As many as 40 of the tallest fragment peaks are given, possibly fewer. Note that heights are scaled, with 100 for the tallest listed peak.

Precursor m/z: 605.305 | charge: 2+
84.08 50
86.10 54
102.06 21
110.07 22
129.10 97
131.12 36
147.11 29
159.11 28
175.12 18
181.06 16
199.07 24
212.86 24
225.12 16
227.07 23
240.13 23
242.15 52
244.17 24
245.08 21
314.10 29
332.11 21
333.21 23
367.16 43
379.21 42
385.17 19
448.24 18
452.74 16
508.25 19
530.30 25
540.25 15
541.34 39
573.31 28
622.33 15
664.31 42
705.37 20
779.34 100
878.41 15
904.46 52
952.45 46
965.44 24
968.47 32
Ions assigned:
84.08: Imm-K-NH3
86.10: Imm-L/I
175.12: y1+
225.12: b2-NH3+
242.15: b2+
379.21: y3+
540.25: y9-NH3++
573.31: p-CH4SO++
622.33: y5+
705.37: y6-CH4SO+
904.46: y8-CH4SO+
968.47: y8+
Best candidate: LQAQM(+15.99)KDFGR
Match confidence: 90%
Molecular formula: C51H84N16O16S
Calculated mass: 1208.5972 Da
Explained intensity: 31%
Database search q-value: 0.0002
Protein: Myosin motor domain-containing protein (DPMN_026642, A0A9D4RDQ0)
Protein's organism: Dreissena polymorpha
Measured neutral mass: 1208.595 Da
Further peaks fit a co-eluting peptide: EDSVDSEDSVK, 2+, precursor 605.26. Ions: y1+ 147.11, b2+ 245.08, b3+ 332.11, y3+ 333.21, y4+ 448.24, y6+ 664.31, y7+ 779.34, y8+ 878.41, y9+ 965.44

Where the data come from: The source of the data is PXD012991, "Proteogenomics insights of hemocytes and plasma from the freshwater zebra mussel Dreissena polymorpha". Sampled organism(s): Dreissena polymorpha. Proteolysis was carried out with trypsin. Spectra from Q Exactive.